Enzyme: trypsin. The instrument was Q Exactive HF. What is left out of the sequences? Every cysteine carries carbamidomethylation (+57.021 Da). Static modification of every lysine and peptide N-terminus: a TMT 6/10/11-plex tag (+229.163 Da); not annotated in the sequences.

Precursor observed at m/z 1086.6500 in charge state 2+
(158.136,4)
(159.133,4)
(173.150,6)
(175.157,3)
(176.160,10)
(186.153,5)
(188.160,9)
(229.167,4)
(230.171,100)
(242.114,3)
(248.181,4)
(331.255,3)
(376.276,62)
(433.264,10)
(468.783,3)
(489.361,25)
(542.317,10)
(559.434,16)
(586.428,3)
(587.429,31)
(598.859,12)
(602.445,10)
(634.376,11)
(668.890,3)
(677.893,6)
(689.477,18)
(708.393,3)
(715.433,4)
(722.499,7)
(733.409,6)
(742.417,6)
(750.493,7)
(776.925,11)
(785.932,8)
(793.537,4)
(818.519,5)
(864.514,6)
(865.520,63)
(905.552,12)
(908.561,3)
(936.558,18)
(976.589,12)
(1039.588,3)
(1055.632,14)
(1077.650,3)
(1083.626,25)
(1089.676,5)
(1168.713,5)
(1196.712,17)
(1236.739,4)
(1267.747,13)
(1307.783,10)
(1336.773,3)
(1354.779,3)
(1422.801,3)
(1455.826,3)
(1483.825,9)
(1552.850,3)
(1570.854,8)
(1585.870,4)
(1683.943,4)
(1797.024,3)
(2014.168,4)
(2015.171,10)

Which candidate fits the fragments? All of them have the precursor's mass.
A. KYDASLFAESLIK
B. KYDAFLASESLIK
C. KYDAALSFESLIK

KYDAFLASESLIK, labeled B. Matched fragment ions of the b and y series: 21 for A, 29 for B and 21 for C.

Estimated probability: 99%
Assigned peaks: 230.171 (intact tag), 376.276 (y1), 489.361 (y2), 559.434 (a1), 587.429 (b1), 598.859 (b6++), 602.445 (y3), 634.376 (b7++), 668.890 (b8-H2O++), 677.893 (b8++), 689.477 (y4), 722.499 (a2), 733.409 (b9-H2O++), 742.417 (b9++), 750.493 (b2), 776.925 (b10-H2O++), 785.932 (b10++), 818.519 (y5), 865.520 (b3), 905.552 (y6), 908.561 (a4), 936.558 (b4), 976.589 (y7), 1055.632 (a5), 1077.650 (p-H2O++), 1083.626 (b5), 1089.676 (y8), 1168.713 (a6), 1196.712 (b6), 1236.739 (y9), 1267.747 (b7), 1307.783 (y10), 1336.773 (b8-H2O), 1354.779 (b8), 1422.801 (y11), 1455.826 (a9), 1483.825 (b9), 1552.850 (b10-H2O), 1570.854 (b10), 1585.870 (y12), 1683.943 (b11), 1797.024 (b12)